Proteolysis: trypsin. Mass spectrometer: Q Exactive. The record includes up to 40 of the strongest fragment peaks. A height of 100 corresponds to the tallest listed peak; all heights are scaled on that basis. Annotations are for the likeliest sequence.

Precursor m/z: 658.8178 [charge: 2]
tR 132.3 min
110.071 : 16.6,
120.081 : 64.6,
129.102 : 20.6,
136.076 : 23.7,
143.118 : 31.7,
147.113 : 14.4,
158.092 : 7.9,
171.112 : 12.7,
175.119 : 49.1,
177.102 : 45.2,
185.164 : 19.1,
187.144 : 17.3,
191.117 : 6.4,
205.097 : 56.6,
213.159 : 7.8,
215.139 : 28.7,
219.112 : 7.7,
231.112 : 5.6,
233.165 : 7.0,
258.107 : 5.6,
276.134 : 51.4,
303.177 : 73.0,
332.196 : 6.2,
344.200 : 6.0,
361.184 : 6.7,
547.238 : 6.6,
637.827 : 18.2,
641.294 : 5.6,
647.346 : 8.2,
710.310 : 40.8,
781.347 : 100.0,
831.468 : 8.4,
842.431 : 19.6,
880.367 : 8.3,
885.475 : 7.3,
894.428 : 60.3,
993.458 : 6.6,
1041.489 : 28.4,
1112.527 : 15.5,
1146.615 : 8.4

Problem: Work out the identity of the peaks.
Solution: 175.12 -> y1, 303.18 -> y2, 547.24 -> y4, 710.31 -> y5, 781.35 -> y6, 894.43 -> y7, 1041.49 -> y8, 1112.53 -> y9, 205.10 -> b2, 276.13 -> b3, 158.09 -> y1-NH3, 177.10 -> a2, 191.12 -> FA-CO internal, 219.11 -> FA internal, 332.20 -> AFL internal, 120.08 -> immonium F, 136.08 -> immonium Y

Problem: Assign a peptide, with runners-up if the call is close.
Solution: GFAFLAYEDQR (prob. 99%)

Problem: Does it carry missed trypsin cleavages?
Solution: No missed cleavages.

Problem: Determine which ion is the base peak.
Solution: What appears at m/z 781.347 is y6, namely the last 6 residues (AYEDQR), charge 1+.

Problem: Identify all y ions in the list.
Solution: y1, y2, y4, y5, y6, y7, y8 and y9.

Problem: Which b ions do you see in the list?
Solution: b2 and b3.